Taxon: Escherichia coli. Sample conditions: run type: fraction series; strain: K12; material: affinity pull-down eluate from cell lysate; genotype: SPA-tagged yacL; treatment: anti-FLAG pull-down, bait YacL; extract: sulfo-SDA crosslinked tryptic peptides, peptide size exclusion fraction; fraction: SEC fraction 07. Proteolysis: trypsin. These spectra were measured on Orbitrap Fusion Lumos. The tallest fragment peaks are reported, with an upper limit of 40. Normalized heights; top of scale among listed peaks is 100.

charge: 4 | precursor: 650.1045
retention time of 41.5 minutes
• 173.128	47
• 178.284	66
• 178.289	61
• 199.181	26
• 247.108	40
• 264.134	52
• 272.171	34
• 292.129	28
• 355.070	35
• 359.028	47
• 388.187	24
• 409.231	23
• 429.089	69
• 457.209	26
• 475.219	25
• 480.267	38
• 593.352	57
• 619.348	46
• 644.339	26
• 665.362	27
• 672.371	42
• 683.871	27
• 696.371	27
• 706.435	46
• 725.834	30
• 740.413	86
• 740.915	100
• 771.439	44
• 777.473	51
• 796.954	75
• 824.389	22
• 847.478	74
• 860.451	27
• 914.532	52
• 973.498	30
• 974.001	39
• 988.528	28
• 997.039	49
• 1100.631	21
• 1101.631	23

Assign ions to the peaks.
y2 +PR 272.17 | y3 +H 409.23 | y4 +A 480.27 | y5 +L 593.35 | y6 +L 706.44 | y7 +A 777.47 | y8 +H 914.53 | y10 +SV 1100.63 | y11^2+ +H 619.35 | y12^2+ +E 683.87 | y13^2+ +L 740.41 | y14^2+ +I 796.95 | y15^2+ +T 847.48 | y18^2+ +GNQ 997.04 | b2 +QY 292.13 | y18-NH3^2+ 988.53 | b3-NH3 388.19 | b4-NH3 475.22 | b6-H2O 644.34 | a2 264.13 | y13^2+ isotope 740.92 | y10 isotope 1101.63

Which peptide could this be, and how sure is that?
QYLSIGNQTILEHSVHALLAHPR
Chance of being right: 0.99

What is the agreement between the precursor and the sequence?
That is an error of +0.6 ppm, since the calculated m/z is 650.1041.

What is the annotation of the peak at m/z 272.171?
The identity of the m/z 272.171 peak is y2: the last 2 residues (PR), charge 1+.

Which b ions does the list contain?
b2.

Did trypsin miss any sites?
No missed cleavages.